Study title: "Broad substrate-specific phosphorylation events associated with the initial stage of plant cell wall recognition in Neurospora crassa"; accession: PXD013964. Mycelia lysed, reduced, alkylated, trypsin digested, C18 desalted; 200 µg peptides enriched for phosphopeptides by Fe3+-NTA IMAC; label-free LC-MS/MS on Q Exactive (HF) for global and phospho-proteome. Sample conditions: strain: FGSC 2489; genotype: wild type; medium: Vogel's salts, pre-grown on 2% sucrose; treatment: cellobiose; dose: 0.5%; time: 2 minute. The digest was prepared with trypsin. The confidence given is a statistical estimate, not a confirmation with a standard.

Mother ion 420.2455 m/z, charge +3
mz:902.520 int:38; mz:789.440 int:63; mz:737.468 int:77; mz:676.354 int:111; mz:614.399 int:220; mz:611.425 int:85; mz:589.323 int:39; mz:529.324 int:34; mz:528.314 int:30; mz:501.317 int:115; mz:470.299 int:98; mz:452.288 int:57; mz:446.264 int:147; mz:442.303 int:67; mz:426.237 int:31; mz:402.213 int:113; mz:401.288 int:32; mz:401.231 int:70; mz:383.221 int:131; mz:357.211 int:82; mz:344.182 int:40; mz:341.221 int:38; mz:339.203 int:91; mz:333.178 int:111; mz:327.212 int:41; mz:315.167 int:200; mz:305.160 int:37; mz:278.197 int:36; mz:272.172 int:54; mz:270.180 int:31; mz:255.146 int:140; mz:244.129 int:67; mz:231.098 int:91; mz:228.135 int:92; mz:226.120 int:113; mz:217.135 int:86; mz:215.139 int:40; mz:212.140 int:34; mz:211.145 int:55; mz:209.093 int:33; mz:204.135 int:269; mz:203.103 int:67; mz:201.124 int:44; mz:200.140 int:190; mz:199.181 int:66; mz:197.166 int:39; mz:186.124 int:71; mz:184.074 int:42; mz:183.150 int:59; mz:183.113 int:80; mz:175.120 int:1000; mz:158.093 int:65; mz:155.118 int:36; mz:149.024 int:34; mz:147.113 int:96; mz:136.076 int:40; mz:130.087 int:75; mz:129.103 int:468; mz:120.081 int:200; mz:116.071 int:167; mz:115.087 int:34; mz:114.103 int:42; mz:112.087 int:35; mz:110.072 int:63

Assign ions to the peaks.
129.103 → y(1)-H2O
130.087 → y(1)-NH3
147.113 → y(1)
186.124 → y(2)-H2O
201.124 → a(2)
204.135 → y(2)
315.167 → y(3)-H2O
333.178 → y(3)
339.203 → b(3)-H2O
344.182 → internal-ISE[Methyl]
357.211 → b(3)
442.303 → a(4)
446.264 → y(4)
452.288 → b(4)-H2O
470.299 → b(4)
589.323 → y(5)
676.354 → y(6)
789.440 → y(7)
902.520 → y(8)

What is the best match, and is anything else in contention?
LDKLISE[Methyl]LEGK - 90%

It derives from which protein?
60S acidic ribosomal protein P2 (NCU00979, Q7SGE3), residues 39 to 49.

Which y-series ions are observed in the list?
y1, y2, y3, y4, y5, y6, y7 and y8.

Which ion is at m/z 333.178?
mz=333.178; ion=y(3); description=the last 3 residues (EGK), charge 1+